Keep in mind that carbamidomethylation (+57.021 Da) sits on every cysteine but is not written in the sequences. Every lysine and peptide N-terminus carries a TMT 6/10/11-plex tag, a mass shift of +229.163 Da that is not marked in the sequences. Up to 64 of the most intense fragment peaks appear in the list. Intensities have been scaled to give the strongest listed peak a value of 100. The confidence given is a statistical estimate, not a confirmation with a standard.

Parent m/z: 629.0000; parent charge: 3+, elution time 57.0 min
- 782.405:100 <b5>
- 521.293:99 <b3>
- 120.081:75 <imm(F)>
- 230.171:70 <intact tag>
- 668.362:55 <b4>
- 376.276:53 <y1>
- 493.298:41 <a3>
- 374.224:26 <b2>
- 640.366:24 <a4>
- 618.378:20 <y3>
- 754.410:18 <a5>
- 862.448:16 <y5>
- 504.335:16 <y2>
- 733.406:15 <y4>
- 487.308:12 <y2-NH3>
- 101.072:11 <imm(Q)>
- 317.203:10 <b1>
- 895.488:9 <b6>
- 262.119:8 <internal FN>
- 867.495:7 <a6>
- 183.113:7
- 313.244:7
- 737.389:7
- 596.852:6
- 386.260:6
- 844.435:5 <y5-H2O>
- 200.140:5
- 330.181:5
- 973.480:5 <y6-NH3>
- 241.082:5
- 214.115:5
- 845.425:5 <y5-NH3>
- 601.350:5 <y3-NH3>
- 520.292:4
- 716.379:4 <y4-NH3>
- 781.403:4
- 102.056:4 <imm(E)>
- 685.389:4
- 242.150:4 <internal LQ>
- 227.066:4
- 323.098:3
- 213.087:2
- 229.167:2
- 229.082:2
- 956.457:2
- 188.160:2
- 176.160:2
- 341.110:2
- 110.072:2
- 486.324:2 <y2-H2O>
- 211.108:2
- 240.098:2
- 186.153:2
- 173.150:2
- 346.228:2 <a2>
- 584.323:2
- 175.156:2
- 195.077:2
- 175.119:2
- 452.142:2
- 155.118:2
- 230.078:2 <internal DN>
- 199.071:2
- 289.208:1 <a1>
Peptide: SGFFNLQEDNQK
How sure: secure
Next best: none found
PTMs: only the fixed ones
Formula: C78[13C]8H131N19[15N]2O26
Intensity explained: 87%
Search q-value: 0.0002
Source protein: Laminin subunit alpha-2 (Lama2, Q60675)
Precursor neutral mass: 1883.978 Da
Order not shown by the fragments: none

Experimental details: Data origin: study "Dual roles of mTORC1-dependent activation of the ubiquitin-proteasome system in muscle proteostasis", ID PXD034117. Sample: Mus musculus. Sample details: material: skeletal muscle. Proteins were cut into peptides with trypsin. The experiment used Q Exactive HF as its mass spectrometer.